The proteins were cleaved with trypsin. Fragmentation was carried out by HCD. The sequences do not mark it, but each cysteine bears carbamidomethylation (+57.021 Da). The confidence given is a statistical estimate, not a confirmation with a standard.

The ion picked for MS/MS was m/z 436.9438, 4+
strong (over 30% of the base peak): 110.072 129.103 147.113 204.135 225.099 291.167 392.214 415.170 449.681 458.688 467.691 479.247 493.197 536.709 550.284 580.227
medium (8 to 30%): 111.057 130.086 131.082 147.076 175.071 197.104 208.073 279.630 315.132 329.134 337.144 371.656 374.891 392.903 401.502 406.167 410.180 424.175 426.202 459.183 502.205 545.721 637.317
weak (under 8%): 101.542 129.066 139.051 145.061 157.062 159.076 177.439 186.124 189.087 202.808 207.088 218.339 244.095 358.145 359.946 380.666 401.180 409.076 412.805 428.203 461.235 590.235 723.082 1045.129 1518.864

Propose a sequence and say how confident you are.
SHHSHSSSSSSSASTSGK
Reliability: confident
Alternatives: n/a

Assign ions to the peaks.
147.113 is y1, 204.135 is y2, 291.167 is y3, 392.214 is y4, 479.247 is y5, 550.284 is y6, 637.317 is y7, 225.099 is b2, 337.144 is b6++, 424.175 is b8++, 467.691 is b9++, 129.103 is y1-H2O, 130.086 is y1-NH3, 186.124 is y2-H2O, 461.235 is y5-H2O, 207.088 is b2-H2O, 371.656 is b7-H2O++, 415.170 is b8-H2O++, 458.688 is b9-H2O++, 502.205 is b10-H2O++, 545.721 is b11-H2O++, 197.104 is a2, 131.082 is int(SA-CO), 145.061 is int(SG), 147.076 is int(SS-CO), 157.062 is int(SS-H2O), 159.076 is int(SA), 175.071 is int(SS), 189.087 is int(ST), 110.072 is immonium H

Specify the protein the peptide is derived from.
Mediator of RNA polymerase II transcription subunit 1 (MED1, Q15648), residues 1096 to 1113.

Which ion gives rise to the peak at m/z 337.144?
For m/z 337.144, the assignment is b6++: the first 6 residues (SHHSHS), charge 2+.

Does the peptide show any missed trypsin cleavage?
Missed sites: 0.

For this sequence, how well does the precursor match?
Using the theoretical m/z of 436.9425, one obtains an error of +3.0 ppm.